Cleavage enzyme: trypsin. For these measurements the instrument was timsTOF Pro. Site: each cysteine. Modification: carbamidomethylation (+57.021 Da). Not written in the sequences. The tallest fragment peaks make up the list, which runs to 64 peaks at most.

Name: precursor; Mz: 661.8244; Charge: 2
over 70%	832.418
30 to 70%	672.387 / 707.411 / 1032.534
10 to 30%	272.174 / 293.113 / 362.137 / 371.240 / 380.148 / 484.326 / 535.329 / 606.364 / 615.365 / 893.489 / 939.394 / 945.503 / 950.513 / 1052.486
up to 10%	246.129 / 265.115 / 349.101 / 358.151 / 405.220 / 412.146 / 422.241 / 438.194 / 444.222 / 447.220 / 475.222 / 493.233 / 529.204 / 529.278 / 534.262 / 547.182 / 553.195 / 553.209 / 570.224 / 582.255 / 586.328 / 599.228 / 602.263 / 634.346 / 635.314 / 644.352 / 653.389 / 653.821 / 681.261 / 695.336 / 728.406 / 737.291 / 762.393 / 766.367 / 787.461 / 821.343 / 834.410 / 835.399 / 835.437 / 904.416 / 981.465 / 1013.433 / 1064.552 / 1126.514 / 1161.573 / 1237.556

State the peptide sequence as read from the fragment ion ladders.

Neutral precursor mass: 1321.634 Da, from m/z 661.8244 at charge 2+.

y ladder, starting at 19.018 for water plus a proton, read from the C-terminus:
y(n) 422.241: +403.223 = an unresolved gap
y(n) 535.329: +113.088 = L/I
y(n) 606.364: +71.035 = A
y(n) 707.411: +101.047 = T
y(n) 893.489: +186.078 = W
y(n) 950.513: +57.024 = G
y(n) 1064.552: +114.039 = N
Subtracting the last y ion from MH+: 258.09 = perhaps E + E

Reading, N- to C-terminus: (258.09 Da)NGWTAL(403.223 Da) (unresolved stretches are given as masses). L is written for L/I.

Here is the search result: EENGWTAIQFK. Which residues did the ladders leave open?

The gap of 258.09 is EE, calculated 258.085.
The gap of 403.223 is QFK, calculated 403.222.
The peptide's calculated mass is 1321.630 Da.

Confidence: 99%
Fragment ions:
- 422.241: y3
- 535.329: y4
- 606.364: y5
- 707.411: y6
- 893.489: y7
- 950.513: y8
- 1064.552: y9
- 412.146: b4-H2O